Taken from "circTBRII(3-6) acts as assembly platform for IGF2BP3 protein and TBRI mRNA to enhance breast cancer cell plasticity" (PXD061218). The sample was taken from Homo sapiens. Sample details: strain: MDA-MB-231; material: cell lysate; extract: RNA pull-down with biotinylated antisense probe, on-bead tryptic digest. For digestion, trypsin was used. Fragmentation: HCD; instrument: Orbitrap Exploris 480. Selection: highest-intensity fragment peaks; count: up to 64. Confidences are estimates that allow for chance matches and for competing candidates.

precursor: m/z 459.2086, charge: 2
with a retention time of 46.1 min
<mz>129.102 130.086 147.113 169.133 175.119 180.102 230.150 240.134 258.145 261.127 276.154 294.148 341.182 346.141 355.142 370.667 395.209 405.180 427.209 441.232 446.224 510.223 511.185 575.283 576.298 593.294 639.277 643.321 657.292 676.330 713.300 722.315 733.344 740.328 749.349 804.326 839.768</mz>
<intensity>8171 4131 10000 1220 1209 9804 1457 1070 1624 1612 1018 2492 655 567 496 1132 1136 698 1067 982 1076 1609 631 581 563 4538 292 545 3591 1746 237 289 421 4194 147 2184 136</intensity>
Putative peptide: IM[Oxidation]FSEM[Oxidation]K
Estimated confidence: 99%
Modified residues: oxidation on M2 and oxidation on M6; Calculated monoisotopic mass: 916.4034 Da; Precursor error: -0.8 ppm; Explained intensity: 65%; Bonds covered: 5 of 6; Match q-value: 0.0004; Protein: DNA ligase 3 (LIG3, P49916); Location: 628-634; Organism: Homo sapiens; Stretches of unproven order: S4-E5
Ion assignments: 129.102 [y1-H2O], 130.086 [y1-NH3], 147.113 [y1], 230.150 [y2-CH4SO], 261.127 [b2], 294.148 [y2], 405.180 [y3-H2O], 427.209 [precursor-CH4SO++], 446.224 [y4-CH4SO], 510.223 [y4], 511.185 [int(M[Oxidation]FSE)], 593.294 [y5-CH4SO], 639.277 [y5-H2O], 657.292 [y5], 740.328 [y6-CH4SO], 804.326 [y6]